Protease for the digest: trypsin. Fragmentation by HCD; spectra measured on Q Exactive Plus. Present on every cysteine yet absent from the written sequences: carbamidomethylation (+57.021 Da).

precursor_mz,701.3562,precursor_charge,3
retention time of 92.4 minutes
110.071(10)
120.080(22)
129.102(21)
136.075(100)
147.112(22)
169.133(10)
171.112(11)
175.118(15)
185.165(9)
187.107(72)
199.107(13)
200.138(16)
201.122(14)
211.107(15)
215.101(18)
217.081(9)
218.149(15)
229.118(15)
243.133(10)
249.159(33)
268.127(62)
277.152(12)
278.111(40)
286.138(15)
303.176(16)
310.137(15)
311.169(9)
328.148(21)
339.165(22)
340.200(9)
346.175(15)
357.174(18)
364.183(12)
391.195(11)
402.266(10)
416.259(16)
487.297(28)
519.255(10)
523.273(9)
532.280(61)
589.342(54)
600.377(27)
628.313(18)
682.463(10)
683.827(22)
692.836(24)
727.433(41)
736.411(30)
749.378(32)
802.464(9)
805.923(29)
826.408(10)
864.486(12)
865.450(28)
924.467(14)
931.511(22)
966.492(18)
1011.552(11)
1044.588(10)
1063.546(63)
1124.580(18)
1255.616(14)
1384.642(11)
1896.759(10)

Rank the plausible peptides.
DVYNLLEN(+0.98)EFHPLDLAAK (fairly high)

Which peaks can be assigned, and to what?
m/z 147.112: y1 +K
m/z 218.149: y2 +A
m/z 402.266: y4 +LA
m/z 727.433: y7 +PLD
m/z 864.486: y8 +H
m/z 1011.552: y9 +F
m/z 1255.616: y11 +N(+0.98)E
m/z 628.313: y11^2
m/z 1384.642: y12 +E
m/z 692.836: y12^2
m/z 749.378: y13^2 +L
m/z 805.923: y14^2 +L
m/z 215.101: b2 +DV
m/z 129.102: y1-H2O
m/z 200.138: y2-H2O
m/z 201.122: y2-NH3
m/z 683.827: y12-H2O^2
m/z 187.107: a2
m/z 391.195: int. YNL
m/z 110.071: imm. H
m/z 120.080: imm. F
m/z 136.075: imm. Y

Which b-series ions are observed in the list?
b2.

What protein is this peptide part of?
Eukaryotic translation initiation factor 3 subunit A (Mp_4g02610, A0AAF6B5K3), residues 394 to 411; the same sequence is also encoded elsewhere (other genes: 1).

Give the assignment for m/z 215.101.
The ion observed at m/z 215.101 is b2. It represents the first 2 residues (DV), charge 1+.

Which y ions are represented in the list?
y1, y2, y4, y7, y8, y9, y11, y12, y13 and y14.